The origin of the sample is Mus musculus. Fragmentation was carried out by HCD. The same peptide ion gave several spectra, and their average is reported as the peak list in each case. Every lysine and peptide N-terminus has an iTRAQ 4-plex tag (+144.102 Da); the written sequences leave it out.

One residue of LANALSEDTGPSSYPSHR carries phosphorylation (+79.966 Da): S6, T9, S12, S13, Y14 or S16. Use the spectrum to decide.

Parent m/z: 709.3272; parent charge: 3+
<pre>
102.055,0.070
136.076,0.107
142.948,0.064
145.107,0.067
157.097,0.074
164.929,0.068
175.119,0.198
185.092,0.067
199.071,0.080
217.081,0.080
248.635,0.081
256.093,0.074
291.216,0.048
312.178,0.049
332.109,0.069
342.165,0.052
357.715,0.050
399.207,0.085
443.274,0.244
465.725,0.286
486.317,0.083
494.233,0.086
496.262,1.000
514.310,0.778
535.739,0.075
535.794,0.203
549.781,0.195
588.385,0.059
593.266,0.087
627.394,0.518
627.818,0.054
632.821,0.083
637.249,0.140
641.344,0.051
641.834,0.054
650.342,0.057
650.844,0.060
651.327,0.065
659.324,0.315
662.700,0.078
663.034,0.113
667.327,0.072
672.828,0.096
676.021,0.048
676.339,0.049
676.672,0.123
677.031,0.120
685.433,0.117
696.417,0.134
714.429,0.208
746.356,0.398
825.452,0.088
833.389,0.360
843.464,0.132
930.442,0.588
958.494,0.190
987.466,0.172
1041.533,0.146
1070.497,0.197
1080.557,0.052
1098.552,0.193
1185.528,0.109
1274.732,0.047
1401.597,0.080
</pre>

The ion evidence from b6+ at 714.429, b7+ at 843.464 and b8+ at 958.494 matches a modified T9 and not a modification on S6. y8++ at 465.725, y7+ at 833.389 and y8+ at 930.442 can be explained by T9 but not by S12. Ion(s) y6+ at 746.356, y7+ at 833.389 and y8+ at 930.442: match for T9, no match for S13. The peptide is LANALSEDT[+79.9663]GPSSYPSHR, with the modification on T9.

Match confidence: 0.99
Interpreted peaks: 496.262: y4+, 514.310: b4+, 930.442: y8+, 627.394: b5+, 746.356: y6+, 833.389: y7+, 659.324: y5+, 465.725: y8++, 443.274: b3+, 714.429: b6+, 175.119: y1+, 1070.497: y10-H3PO4+, 1098.552: b10-H3PO4+, 958.494: b8+, 987.466: y9+, 1041.533: b9-H3PO4+, 696.417: b6-H2O+, 843.464: b7+, 676.672: precursor-H3PO4+++, 1185.528: y11-H3PO4+, 136.076: immonium Y, 825.452: b7-H2O+, 593.266: y11-H3PO4++, 494.233: y9++, 399.207: y3+, 486.317: a4+, 248.635: y4++, 217.081: internal SE, 1401.597: y13-H3PO4+, 199.071: internal SE-H2O, 157.097: internal PS-CO, 102.055: immonium E, 332.109: internal SED, 145.107: intact tag, 185.092: internal PS, 312.178: y2+